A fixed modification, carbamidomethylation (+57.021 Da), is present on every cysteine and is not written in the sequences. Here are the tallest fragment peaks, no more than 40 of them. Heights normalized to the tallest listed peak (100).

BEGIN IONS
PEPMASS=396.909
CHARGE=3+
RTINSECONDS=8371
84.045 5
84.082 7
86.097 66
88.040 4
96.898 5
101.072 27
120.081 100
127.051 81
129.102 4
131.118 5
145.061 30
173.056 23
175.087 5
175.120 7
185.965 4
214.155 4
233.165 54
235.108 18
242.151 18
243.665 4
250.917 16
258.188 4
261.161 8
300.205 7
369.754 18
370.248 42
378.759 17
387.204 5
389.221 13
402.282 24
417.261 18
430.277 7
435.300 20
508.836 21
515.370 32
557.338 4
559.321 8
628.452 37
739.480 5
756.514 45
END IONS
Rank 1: GDFIQLLVRK, probability 99%
PTMs: none
Chemical formula: C55H93N15O14
Calculated monoisotopic mass: 1187.7026 Da
Share of listed intensity explained: 74%
Protein: Cytosolic 10-formyltetrahydrofolate dehydrogenase (Aldh1l1, Q8R0Y6)
Location: 385-394
Observed mass: 1187.705 Da
Residues whose order the peaks leave open: G1-D2, V8-K10
Assignments:
120.08 → imm. F
86.10 → imm. L/I
233.17 → internal FI-28
756.51 → y6
370.25 → y6-17(2+)
628.45 → y5
515.37 → y4
145.06 → a2
101.07 → imm. Q
402.28 → y3
173.06 → b2
508.84 → y8(2+)
435.30 → y7(2+)
242.15 → internal IQ
378.76 → y6(2+)
389.22 → internal FIQ
261.16 → internal FI
84.08 → imm. K-17
84.05 → imm. Q-17
739.48 → y6-17
129.10 → y1-18
88.04 → imm. D
214.16 → internal IQ-28
258.19 → y4(2+)

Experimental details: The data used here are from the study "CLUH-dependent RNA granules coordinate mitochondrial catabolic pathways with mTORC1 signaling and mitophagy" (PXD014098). Organism: Mus musculus. Recorded for this sample: material: primary hepatocytes; genotype: liver-specific Cluh knockout. The proteins were cleaved with trypsin. Precursors were fragmented using HCD; instrument: Q Exactive.